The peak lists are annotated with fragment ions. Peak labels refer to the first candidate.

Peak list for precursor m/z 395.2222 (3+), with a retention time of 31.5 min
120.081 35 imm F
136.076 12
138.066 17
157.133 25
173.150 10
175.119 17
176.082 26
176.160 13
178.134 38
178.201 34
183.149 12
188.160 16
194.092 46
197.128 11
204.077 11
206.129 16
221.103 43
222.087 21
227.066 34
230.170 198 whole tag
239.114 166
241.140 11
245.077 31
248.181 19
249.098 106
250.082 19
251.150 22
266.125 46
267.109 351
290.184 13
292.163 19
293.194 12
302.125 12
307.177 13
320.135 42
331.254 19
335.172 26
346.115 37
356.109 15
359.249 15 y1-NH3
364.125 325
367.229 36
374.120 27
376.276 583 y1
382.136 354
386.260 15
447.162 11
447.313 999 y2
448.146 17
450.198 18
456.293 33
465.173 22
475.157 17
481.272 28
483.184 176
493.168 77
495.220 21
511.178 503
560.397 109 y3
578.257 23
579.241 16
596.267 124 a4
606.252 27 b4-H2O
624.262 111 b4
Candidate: (ac)-MFRM(ox)LAK(tmt)
Probability: 55%
Other possibilities: (ac)-M(ox)FRMLAK(tmt) (prob. 40%)
Too few site-determining ions to place the modification firmly.

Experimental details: This one is from Mus musculus. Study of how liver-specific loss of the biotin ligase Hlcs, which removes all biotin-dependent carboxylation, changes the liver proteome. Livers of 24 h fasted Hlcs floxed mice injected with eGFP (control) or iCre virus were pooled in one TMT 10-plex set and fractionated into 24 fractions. Sample details: run type: fraction series; material: liver; genotype: Hlcs floxed; time: 24 h fasted; tmt mix: eGFP-injected control and iCre-injected Hlcs liver knockout; fraction: 3. Digested with trypsin. Fragmentation: HCD; instrument: Orbitrap Fusion Lumos.